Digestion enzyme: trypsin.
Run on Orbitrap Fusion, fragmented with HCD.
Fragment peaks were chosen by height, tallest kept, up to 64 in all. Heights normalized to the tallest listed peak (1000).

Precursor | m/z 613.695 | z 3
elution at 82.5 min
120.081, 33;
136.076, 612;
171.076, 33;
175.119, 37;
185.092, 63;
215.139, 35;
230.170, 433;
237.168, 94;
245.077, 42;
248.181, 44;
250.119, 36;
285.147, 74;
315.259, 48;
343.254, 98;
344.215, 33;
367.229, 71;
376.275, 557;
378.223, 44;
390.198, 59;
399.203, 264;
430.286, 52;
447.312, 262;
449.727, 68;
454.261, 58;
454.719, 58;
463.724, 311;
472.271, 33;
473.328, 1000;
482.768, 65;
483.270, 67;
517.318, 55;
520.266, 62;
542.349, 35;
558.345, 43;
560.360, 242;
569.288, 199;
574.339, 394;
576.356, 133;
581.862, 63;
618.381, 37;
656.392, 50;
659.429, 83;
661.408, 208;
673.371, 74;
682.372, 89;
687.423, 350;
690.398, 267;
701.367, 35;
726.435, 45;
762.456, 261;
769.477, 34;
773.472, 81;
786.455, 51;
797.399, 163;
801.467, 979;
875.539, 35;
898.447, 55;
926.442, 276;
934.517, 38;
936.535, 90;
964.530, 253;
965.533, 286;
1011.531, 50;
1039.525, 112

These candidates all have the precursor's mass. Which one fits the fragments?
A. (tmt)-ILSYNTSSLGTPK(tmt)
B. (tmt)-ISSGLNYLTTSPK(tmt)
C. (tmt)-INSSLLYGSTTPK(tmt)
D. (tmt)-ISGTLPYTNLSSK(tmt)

Candidate B. Tally of matched b and y ions: 4 for A, 14 for B, 5 for C and 3 for D.

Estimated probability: 0.99
Matched peaks:
136.076: imm. Y
185.092: int. SP
215.139: int. LT
230.170: intact tag
237.168: y(2) 2+
315.259: a(1)
343.254: b(1)
376.275: y(1)
430.286: b(2)
473.328: y(2)
517.318: b(3)
542.349: y(3)-H2O
560.360: y(3)
574.339: b(4)
659.429: a(5)
661.408: y(4)
687.423: b(5)
762.456: y(5)
773.472: a(6)
801.467: b(6)
875.539: y(6)
936.535: a(7)
964.530: b(7)
965.533: b(7) iso1